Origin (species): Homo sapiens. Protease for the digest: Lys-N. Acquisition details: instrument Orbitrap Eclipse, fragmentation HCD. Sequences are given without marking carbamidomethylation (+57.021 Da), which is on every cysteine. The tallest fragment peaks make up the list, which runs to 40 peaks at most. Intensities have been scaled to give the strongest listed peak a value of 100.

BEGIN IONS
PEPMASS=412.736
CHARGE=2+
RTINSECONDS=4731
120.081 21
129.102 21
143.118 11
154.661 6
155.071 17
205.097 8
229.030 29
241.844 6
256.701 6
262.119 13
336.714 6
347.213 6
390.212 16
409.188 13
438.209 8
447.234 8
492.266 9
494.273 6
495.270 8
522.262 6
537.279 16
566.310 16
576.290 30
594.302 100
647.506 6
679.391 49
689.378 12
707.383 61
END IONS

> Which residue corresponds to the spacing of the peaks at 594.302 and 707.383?
The peaks are 113.081 apart, matching leucine or isoleucine (L/I) with residue mass 113.084.

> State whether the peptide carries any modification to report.
No modifications to list.

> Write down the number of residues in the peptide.
8 residues in total.

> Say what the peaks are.
imm. F: 120.081
int(GF): 205.097
int(GFG): 262.119
b4: 390.212
int(GFGF): 409.188
b5: 537.279
a6: 566.310
b6-H2O: 576.290
b6: 594.302
a7: 679.391
b7-H2O: 689.378
b7: 707.383

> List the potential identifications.
KGFGFGLV, 0.98

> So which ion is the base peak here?
m/z 594.302 is due to b6, that is, the first 6 residues (KGFGFG), charge 1+.

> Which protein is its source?
Non-selective voltage-gated ion channel VDAC2 (VDAC2, P45880), residues 31 to 38.